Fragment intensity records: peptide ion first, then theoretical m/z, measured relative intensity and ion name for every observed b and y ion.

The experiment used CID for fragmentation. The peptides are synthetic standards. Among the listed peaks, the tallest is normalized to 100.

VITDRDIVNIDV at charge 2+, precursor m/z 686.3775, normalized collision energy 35
m/z 233.113 I 7 y2,
m/z 314.207 I 2 b3,
m/z 346.197 I 3 y3,
m/z 429.234 I 1 b4,
m/z 456.761 I 5 b8++,
m/z 460.240 I 9 y4,
m/z 513.783 I 13 b9++,
m/z 559.309 I 8 y5,
m/z 570.325 I 48 b10++,
m/z 580.301 I 8 y10++,
m/z 585.336 I 3 b5,
m/z 627.838 I 100 b11++,
m/z 636.843 I 5 y11++,
m/z 672.393 I 2 y6,
m/z 813.446 I 15 b7,
m/z 912.515 I 33 b8,
m/z 943.521 I 2 y8,
m/z 1026.558 I 18 b9,
m/z 1058.548 I 2 y9,
m/z 1139.642 I 12 b10,
m/z 1159.595 I 62 y10

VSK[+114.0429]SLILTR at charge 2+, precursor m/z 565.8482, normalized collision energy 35
m/z 175.119 I 6 y1,
m/z 187.108 I 2 b2,
m/z 251.671 I 1 y4++,
m/z 276.167 I 21 y2,
m/z 315.184 I 2 b5++,
m/z 371.727 I 3 b6++,
m/z 389.251 I 65 y3,
m/z 428.269 I 3 b7++,
m/z 429.246 I 21 b3,
m/z 472.798 I 100 y7++,
m/z 478.792 I 10 b8++,
m/z 502.335 I 38 y4,
m/z 516.278 I 53 b4,
m/z 615.419 I 24 y5,
m/z 629.362 I 18 b5,
m/z 702.451 I 76 y6,
m/z 742.446 I 36 b6,
m/z 855.530 I 13 b7,
m/z 944.589 I 8 y7,
m/z 956.578 I 14 b8,
m/z 1031.621 I 2 y8

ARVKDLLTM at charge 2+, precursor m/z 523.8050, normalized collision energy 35
m/z 150.058 I 4 y1,
m/z 228.146 I 5 b2,
m/z 251.106 I 46 y2,
m/z 327.214 I 5 b3,
m/z 342.214 I 6 b6++,
m/z 364.190 I 2 y3,
m/z 398.756 I 19 b7++,
m/z 410.236 I 1 y7++,
m/z 449.279 I 27 b8++,
m/z 455.309 I 15 b4,
m/z 477.274 I 14 y4,
m/z 488.286 I 1 y8++,
m/z 570.336 I 43 b5,
m/z 683.420 I 22 b6,
m/z 720.396 I 1 y6,
m/z 796.504 I 100 b7,
m/z 819.464 I 4 y7,
m/z 897.552 I 5 b8

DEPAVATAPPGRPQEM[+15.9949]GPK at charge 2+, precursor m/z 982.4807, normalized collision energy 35
m/z 342.130 I 2 b3,
m/z 413.167 I 4 b4,
m/z 448.222 I 3 y4,
m/z 512.235 I 6 b5,
m/z 583.272 I 4 b6,
m/z 605.306 I 6 y11++,
m/z 640.824 I 3 y12++,
m/z 684.320 I 3 b7,
m/z 691.348 I 4 y13++,
m/z 726.867 I 9 y14++,
m/z 755.357 I 11 b8,
m/z 776.401 I 3 y15++,
m/z 802.376 I 6 y7,
m/z 832.391 I 2 b16++,
m/z 852.410 I 2 b9,
m/z 860.446 I 31 y17++,
m/z 860.902 I 23 b17++,
m/z 909.428 I 2 b18++,
m/z 924.967 I 49 y18++,
m/z 949.463 I 3 b10,
m/z 958.477 I 2 y8,
m/z 1015.499 I 5 y9,
m/z 1112.552 I 6 y10,
m/z 1162.585 I 12 b12,
m/z 1209.604 I 100 y11,
m/z 1280.642 I 13 y12,
m/z 1381.689 I 8 y13,
m/z 1387.696 I 2 b14,
m/z 1452.726 I 12 y14,
m/z 1516.739 I 6 b15,
m/z 1551.795 I 2 y15,
m/z 1663.774 I 2 b16,
m/z 1720.796 I 1 b17

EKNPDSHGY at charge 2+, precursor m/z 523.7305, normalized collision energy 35
m/z 182.081 I 3 y1,
m/z 235.124 I 7 b4++,
m/z 239.103 I 10 y2,
m/z 258.145 I 7 b2,
m/z 336.153 I 5 b6++,
m/z 372.188 I 32 b3,
m/z 376.162 I 32 y3,
m/z 395.162 I 18 y7++,
m/z 404.683 I 8 b7++,
m/z 433.194 I 10 b8++,
m/z 459.209 I 32 y8++,
m/z 463.194 I 45 y4,
m/z 469.241 I 5 b4,
m/z 578.221 I 12 y5,
m/z 584.267 I 30 b5,
m/z 675.273 I 100 y6,
m/z 789.316 I 85 y7,
m/z 808.358 I 5 b7,
m/z 865.380 I 3 b8,
m/z 917.411 I 3 y8

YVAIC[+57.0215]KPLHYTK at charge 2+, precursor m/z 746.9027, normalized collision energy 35
m/z 248.160 I 6 y2,
m/z 263.139 I 19 b2,
m/z 334.176 I 23 b3,
m/z 411.224 I 18 y3,
m/z 447.260 I 6 b4,
m/z 473.265 I 3 b8++,
m/z 523.776 I 10 y8++,
m/z 541.794 I 3 b9++,
m/z 548.283 I 23 y4,
m/z 580.318 I 26 y9++,
m/z 607.291 I 22 b5,
m/z 615.837 I 100 y10++,
m/z 623.326 I 8 b10++,
m/z 661.367 I 6 y5,
m/z 665.371 I 13 y11++,
m/z 673.850 I 19 b11++,
m/z 735.386 I 6 b6,
m/z 758.420 I 49 y6,
m/z 886.515 I 26 y7,
m/z 945.523 I 9 b8,
m/z 1046.545 I 74 y8,
m/z 1082.582 I 25 b9,
m/z 1159.629 I 16 y9,
m/z 1230.666 I 30 y10,
m/z 1245.645 I 23 b10,
m/z 1346.693 I 12 b11

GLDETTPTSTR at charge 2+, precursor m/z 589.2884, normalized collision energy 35
m/z 171.113 I 1 b2,
m/z 276.167 I 4 y2,
m/z 286.140 I 7 b3,
m/z 363.199 I 5 y3,
m/z 415.182 I 11 b4,
m/z 446.722 I 2 y8++,
m/z 464.246 I 3 y4,
m/z 504.236 I 17 y9++,
m/z 516.230 I 33 b5,
m/z 561.299 I 100 y5,
m/z 617.278 I 35 b6,
m/z 662.347 I 58 y6,
m/z 714.330 I 1 b7,
m/z 763.394 I 43 y7,
m/z 815.378 I 3 b8,
m/z 892.437 I 11 y8,
m/z 902.410 I 4 b9,
m/z 1003.458 I 2 b10,
m/z 1007.464 I 16 y9

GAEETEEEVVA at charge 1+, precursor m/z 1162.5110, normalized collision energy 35
m/z 617.241 I 1 b6,
m/z 746.284 I 4 b7,
m/z 875.326 I 12 b8,
m/z 974.395 I 81 b9,
m/z 1073.463 I 100 b10

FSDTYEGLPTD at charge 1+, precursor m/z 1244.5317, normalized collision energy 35
m/z 451.182 I 1 b4,
m/z 502.251 I 1 y5,
m/z 631.293 I 4 y6,
m/z 743.288 I 4 b6,
m/z 794.357 I 3 y7,
m/z 800.310 I 2 b7,
m/z 895.404 I 75 y8,
m/z 913.394 I 100 b8,
m/z 1010.447 I 2 b9,
m/z 1111.494 I 9 b10

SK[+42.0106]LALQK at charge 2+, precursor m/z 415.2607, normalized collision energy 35
m/z 147.113 I 5 y1,
m/z 258.145 I 45 b2,
m/z 275.171 I 5 y2,
m/z 371.229 I 26 b3,
m/z 371.745 I 3 y6++,
m/z 388.255 I 9 y3,
m/z 442.266 I 6 b4,
m/z 459.293 I 28 y4,
m/z 555.350 I 8 b5,
m/z 572.377 I 100 y5,
m/z 683.409 I 8 b6

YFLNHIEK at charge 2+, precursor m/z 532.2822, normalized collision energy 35
m/z 276.155 I 5 y2,
m/z 311.139 I 36 b2,
m/z 377.216 I 9 y6++,
m/z 389.239 I 7 y3,
m/z 424.223 I 4 b3,
m/z 450.751 I 23 y7++,
m/z 459.229 I 2 b7++,
m/z 526.298 I 8 y4,
m/z 640.341 I 31 y5,
m/z 675.325 I 6 b5,
m/z 753.425 I 100 y6,
m/z 788.409 I 11 b6,
m/z 900.494 I 9 y7,
m/z 917.452 I 14 b7

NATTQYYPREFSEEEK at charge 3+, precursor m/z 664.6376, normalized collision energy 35
m/z 276.155 I 1 y2,
m/z 287.135 I 1 b3,
m/z 516.241 I 1 b5,
m/z 575.772 I 14 y9++,
m/z 621.273 I 2 y5,
m/z 657.304 I 5 y10++,
m/z 738.836 I 15 y11++,
m/z 802.865 I 13 y12++,
m/z 842.368 I 2 b7,
m/z 853.389 I 50 y13++,
m/z 903.913 I 100 y14++,
m/z 939.421 I 2 b8

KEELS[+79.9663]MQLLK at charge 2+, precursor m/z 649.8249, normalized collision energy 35
m/z 258.145 I 12 b2,
m/z 260.197 I 21 y2,
m/z 316.694 I 2 y5++,
m/z 334.139 I 3 b5++,
m/z 373.281 I 24 y3,
m/z 387.187 I 11 b3,
m/z 399.659 I 2 b6++,
m/z 400.193 I 1 y6++,
m/z 463.688 I 5 b7++,
m/z 500.271 I 20 b4,
m/z 501.340 I 21 y4,
m/z 520.230 I 2 b8++,
m/z 521.256 I 7 y8++,
m/z 576.772 I 9 b9++,
m/z 585.777 I 22 y9++,
m/z 632.380 I 100 y5,
m/z 667.270 I 2 b5,
m/z 798.310 I 4 b6,
m/z 799.378 I 28 y6,
m/z 912.462 I 7 y7,
m/z 926.369 I 18 b7,
m/z 1039.453 I 18 b8,
m/z 1041.505 I 3 y8,
m/z 1152.537 I 43 b9,
m/z 1170.548 I 16 y9